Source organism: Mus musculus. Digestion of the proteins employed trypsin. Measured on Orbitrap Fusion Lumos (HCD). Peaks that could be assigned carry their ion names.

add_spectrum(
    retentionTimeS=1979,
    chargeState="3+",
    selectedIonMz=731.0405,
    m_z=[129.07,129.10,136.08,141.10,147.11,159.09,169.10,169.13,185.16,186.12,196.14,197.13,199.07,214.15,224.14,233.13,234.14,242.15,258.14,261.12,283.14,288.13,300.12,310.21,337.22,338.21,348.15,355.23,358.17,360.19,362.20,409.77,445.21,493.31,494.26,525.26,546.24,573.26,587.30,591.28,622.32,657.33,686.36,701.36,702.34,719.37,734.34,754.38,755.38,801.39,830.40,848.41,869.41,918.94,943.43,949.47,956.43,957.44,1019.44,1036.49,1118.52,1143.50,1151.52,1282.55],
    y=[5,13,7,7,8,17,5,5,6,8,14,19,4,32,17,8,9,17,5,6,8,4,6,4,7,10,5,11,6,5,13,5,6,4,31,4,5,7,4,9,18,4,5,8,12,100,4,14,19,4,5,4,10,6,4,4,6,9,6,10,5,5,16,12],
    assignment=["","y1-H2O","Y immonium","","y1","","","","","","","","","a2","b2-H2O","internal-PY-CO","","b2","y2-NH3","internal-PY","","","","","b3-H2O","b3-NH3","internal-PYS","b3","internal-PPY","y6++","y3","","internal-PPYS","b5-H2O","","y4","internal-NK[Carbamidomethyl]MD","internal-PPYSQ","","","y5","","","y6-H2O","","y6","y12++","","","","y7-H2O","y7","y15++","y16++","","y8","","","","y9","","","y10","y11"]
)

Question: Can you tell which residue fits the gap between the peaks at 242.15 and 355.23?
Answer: Gap of 113.08 observed, consistent with residue mass 113.08 for leucine or isoleucine (L/I).

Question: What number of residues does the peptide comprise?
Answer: Residues: 19.

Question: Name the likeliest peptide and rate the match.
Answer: QLIVGVNK[Carbamidomethyl]MDSTEPPYSQK
Confidence: 0.90

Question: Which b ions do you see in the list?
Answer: b2 and b3.

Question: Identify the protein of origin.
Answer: Elongation factor 1-alpha 1 (Eef1a1, P10126), residues 147 to 165.